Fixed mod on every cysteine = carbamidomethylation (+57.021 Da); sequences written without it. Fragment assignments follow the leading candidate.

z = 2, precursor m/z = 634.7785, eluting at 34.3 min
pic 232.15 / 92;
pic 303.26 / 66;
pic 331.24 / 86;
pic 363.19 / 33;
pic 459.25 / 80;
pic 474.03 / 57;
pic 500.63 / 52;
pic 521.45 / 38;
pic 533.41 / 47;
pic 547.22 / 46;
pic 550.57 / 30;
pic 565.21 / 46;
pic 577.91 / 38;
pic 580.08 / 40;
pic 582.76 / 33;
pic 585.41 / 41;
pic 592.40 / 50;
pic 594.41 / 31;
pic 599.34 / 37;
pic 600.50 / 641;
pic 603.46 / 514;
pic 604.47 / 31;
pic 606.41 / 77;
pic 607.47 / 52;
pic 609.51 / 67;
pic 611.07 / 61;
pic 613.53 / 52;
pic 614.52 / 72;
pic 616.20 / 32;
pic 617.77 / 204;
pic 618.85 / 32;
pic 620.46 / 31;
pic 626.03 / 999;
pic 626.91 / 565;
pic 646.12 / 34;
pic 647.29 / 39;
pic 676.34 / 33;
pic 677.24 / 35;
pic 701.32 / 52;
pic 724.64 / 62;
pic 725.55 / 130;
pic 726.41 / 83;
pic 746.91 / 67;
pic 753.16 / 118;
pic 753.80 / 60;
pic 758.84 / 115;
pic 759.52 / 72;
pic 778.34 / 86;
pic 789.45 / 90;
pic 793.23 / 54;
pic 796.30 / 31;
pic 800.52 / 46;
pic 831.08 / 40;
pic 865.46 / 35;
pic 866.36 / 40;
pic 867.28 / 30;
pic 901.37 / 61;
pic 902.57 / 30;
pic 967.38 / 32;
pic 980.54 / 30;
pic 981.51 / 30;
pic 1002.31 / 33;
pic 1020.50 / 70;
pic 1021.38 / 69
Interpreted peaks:
y2 232.15
y3 331.24
y4 459.25
y5 606.41
parent-H2O²⁺ 626.03
b6-NH3 646.12
y7 778.34
b7-NH3 793.23
y8 865.46
y9 980.54
Proposed sequence: QCDSGDFQVGR, near certain, 99%
Elemental formula: C50H77N17O20S | Intensity explained: 26% | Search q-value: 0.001 | Precursor neutral mass: 1267.542 Da

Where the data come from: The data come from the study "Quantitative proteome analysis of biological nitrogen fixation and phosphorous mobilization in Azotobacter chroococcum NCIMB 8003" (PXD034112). Sample conditions: organism: Azotobacter chroococcum; strain: NCIMB 8003; material: cells. Digestion of the proteins employed trypsin. The instrument was Orbitrap Fusion, and the fragmentation method was CID. Fragments were measured at unit resolution, so match them within 0.5 m/z.